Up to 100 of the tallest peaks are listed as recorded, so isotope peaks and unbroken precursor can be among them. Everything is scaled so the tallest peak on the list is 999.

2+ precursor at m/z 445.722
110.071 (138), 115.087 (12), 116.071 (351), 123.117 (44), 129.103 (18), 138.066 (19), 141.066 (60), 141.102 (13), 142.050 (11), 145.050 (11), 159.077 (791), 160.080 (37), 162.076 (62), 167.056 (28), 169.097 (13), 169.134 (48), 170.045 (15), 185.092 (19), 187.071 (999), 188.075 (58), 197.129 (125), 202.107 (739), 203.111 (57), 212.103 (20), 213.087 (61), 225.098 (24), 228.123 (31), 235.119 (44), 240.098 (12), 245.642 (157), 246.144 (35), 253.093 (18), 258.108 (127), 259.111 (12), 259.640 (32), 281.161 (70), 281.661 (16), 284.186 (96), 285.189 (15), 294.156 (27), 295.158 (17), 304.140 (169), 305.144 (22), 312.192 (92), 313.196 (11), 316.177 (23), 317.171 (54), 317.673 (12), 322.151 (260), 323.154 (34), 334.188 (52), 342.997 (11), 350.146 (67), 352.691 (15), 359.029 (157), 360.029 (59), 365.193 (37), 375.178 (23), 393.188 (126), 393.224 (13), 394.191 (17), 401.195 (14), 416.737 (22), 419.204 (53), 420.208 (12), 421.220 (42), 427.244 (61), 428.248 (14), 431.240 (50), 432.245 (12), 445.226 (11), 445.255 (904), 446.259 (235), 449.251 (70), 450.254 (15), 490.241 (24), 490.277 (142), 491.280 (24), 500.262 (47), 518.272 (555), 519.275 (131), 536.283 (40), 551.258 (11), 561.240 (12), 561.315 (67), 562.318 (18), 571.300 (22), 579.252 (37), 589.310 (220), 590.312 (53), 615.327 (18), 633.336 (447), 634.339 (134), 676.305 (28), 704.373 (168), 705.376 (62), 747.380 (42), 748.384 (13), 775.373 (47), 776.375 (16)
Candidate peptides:
#1 DAAPSHPVP: very high
Mods: none; Explained intensity: 59%; Bond coverage: 7 of 8; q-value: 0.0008; Protein: Long-chain fatty acid transport protein 5 (SLC27A5, Q9Y2P5); Location: 269-277; Protein's organism: Homo sapiens; Observed mass: 889.429 Da; Order not shown by the fragments: D1-A2
Annotated peaks: imm H at 110.071, y1 at 116.071, int AP-28 at 141.102, a2 at 159.077, a2 iso1 at 160.080, int AP at 169.097, int PS at 185.092, b2 at 187.071, b2 iso1 at 188.075, y2-18 at 197.129, int SH at 225.098, int HP at 235.119, b3-18 at 240.098, b3 at 258.108, b3 iso1 at 259.111, y5-18^2 at 259.640, int PSH-18 at 304.140, int PSH-18 iso1 at 305.144, y3 at 312.192, y3 iso1 at 313.196, y6^2 at 317.171, y6^2 iso1 at 317.673, int PSH at 322.151, int PSH iso1 at 323.154, int HPV at 334.188, y7^2 at 352.691, int APSH at 393.188, int APSH iso1 at 394.191, int PSHP at 419.204, int PSHP iso1 at 420.208, int SHPV at 421.220, y4-18 at 431.240, y4-18 iso1 at 432.245, y4 at 449.251, y4 iso1 at 450.254, y5-18 at 518.272, y5-18 iso1 at 519.275, y5 at 536.283, a6 at 551.258, b6-18 at 561.240, b6 at 579.252, y6-18 at 615.327, y6 at 633.336, y6 iso1 at 634.339, b7 at 676.305, y7 at 704.373, y7 iso1 at 705.376, a8 at 747.380, a8 iso1 at 748.384, b8 at 775.373, b8 iso1 at 776.375

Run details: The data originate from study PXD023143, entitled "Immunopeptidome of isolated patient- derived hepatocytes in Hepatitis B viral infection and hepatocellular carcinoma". Organism(s): Homo sapiens. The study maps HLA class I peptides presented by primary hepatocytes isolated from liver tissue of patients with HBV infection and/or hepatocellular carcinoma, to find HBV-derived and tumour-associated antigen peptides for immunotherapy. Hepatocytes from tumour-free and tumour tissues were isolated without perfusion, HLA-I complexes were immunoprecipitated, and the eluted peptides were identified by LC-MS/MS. Experimental condition: extract: HLA-I bound peptides (immunoprecipitation). No enzymatic digestion preceded the measurement of these peptides. Instrument and fragmentation method: Orbitrap Fusion Lumos, HCD.